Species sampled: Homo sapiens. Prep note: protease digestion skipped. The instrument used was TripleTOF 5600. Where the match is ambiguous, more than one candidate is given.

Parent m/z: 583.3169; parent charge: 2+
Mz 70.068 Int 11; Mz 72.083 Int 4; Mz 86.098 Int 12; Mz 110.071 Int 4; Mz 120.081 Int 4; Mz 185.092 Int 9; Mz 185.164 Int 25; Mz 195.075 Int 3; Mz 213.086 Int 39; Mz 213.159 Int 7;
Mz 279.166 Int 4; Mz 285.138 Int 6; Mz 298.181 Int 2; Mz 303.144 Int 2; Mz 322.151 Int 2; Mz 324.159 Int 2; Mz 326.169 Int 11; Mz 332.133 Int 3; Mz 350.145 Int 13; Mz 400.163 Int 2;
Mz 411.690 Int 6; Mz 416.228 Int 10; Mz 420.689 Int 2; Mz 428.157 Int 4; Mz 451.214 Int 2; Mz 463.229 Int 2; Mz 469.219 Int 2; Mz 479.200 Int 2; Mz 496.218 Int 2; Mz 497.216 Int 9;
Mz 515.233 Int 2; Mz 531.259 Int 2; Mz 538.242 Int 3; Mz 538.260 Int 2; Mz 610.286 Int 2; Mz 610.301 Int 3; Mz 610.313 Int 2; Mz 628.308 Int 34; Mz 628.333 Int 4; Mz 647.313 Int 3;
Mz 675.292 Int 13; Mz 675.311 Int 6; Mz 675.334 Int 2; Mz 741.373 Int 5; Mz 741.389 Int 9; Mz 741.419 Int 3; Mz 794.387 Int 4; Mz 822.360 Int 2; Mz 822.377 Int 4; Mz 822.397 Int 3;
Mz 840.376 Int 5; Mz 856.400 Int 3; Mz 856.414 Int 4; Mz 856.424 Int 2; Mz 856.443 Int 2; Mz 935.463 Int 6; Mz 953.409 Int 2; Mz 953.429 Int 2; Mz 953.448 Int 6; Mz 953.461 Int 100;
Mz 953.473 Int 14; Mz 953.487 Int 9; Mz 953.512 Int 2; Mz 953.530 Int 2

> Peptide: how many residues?
Length: 10 residues.

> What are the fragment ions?
| m/z | ion |
|---|---|
| 628.308 | y5 |
| 185.164 | a2 |
| 953.473 | y8 |
| 350.145 | int(PDH) |
| 86.098 | immonium L/I |
| 326.169 | int(IPD) |
| 416.228 | y3 |
| 741.389 | y6 |
| 497.216 | int(PDHF) |
| 213.159 | b2 |
| 675.311 | int(PDIPDH) |
| 935.463 | y8-H2O |
| 110.071 | immonium H |
| 72.083 | immonium V |
| 279.166 | y2 |
| 120.081 | immonium F |
| 610.301 | y5-H2O |
| 531.259 | y4 |
| 856.424 | y7 |
| 400.163 | int(DHF) |
| 463.229 | int(IPDH) |

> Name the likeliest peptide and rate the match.
VIPDIPDHFL (near certain)

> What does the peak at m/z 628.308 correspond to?
The peak at m/z 628.308 comes from y5, that is, the last 5 residues (PDHFL), charge 1+.

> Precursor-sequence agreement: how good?
Theory gives m/z 583.3162; the error is then +1.1 ppm.

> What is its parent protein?
Histone H4 transcription factor (HINFP, Q9BQA5), residues 121 to 130.